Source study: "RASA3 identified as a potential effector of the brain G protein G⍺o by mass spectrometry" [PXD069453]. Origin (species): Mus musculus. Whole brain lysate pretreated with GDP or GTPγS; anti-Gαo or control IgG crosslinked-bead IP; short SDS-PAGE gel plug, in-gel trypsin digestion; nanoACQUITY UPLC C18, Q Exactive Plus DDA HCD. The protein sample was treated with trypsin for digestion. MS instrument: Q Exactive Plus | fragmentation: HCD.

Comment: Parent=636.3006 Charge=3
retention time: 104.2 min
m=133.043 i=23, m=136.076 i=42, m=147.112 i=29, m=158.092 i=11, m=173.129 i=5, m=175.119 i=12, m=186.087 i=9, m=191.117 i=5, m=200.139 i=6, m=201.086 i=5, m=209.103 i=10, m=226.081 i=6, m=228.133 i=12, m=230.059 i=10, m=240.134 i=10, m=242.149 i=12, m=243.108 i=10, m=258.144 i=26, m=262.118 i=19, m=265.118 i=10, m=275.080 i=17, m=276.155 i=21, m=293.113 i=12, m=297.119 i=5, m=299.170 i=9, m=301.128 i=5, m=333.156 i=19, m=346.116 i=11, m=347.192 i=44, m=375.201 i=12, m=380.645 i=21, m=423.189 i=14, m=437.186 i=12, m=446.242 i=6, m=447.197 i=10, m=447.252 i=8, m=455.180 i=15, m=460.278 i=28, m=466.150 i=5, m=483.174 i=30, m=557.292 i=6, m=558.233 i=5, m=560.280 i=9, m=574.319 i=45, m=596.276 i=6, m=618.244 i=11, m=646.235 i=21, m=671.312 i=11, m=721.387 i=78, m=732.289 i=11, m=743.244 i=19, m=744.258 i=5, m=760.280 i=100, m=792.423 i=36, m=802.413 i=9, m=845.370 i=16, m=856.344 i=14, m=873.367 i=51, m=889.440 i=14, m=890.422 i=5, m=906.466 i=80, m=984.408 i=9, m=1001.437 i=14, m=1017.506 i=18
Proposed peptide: C(cam)NAHYNLQNAFNLAEK, near certain
PTMs: carbamidomethylation on C1
Explained intensity: 84%
Bonds covered: 14 of 15
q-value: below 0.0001
Taxon: Mus musculus
Precursor neutral mass: 1905.880 Da
Order not fixed by the main ion series: C1-N2
Assigned peaks: y(1) 147.112, y(2) 276.155, y(3) 347.192, y(4) 460.278, y(5) 574.319, y(6) 721.387, y(7) 792.423, y(8) 906.466, b(2) 275.080, b(3) 346.116, b(4) 483.174, b(5) 646.235, b(6) 760.280, b(6)++ 380.645, b(7) 873.367, b(7)++ 437.186, b(9)++ 558.233, y(2)-H2O 258.144, y(5)-NH3 557.292, y(8)-NH3 889.440, y(9)-NH3 1017.506, b(4)-NH3 466.150, b(7)-NH3 856.344, a(1) 133.043, a(4) 455.180, a(5) 618.244, a(6) 732.289, a(7) 845.370, internal NA-CO 158.092, internal NA 186.087, internal NL-CO 200.139, internal AE 201.086, internal AH 209.103, internal NL 228.133, internal LQ 242.149, internal QN 243.108, internal FN 262.118, internal NLA 299.170, internal HY 301.128, internal NAF 333.156, internal FNL 375.201, internal AFNL 446.242, internal NAFN 447.197, immonium Y 136.076